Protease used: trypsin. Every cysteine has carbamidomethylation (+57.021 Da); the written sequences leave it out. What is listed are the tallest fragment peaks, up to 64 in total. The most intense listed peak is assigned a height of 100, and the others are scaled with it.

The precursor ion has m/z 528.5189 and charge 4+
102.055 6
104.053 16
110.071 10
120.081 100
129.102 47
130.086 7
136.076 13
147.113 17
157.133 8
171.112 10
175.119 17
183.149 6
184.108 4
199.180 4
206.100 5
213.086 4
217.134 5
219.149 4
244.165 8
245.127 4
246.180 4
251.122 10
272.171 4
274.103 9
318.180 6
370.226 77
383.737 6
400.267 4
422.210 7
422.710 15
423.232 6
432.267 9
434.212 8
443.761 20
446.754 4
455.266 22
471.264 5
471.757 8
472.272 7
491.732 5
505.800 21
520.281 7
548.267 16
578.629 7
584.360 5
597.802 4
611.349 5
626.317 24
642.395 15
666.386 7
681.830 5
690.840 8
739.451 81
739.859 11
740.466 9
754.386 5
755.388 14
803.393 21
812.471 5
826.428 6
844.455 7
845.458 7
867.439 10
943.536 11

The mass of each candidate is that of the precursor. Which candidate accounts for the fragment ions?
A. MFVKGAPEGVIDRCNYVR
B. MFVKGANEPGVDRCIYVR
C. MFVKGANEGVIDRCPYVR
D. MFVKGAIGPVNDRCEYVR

MFVKGAPEGVIDRCNYVR (A). Counting the matched b and y ions gives 10 for A, 4 for B, 4 for C and 4 for D.

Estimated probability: 99%
Ions assigned: Imm-E 102.055, Imm-M 104.053, Imm-F 120.081, Imm-Y 136.076, y1 175.119, b4-NH3^2 245.127, a2 251.122, b8-NH3^2 422.210, y6^2 434.212, y7^2 491.732, y8^2 548.267, y15^3 578.629, y9^2 597.802, y10^2 626.317, y11-H2O^2 681.830, y11^2 690.840, y14^2 803.393, y6 867.439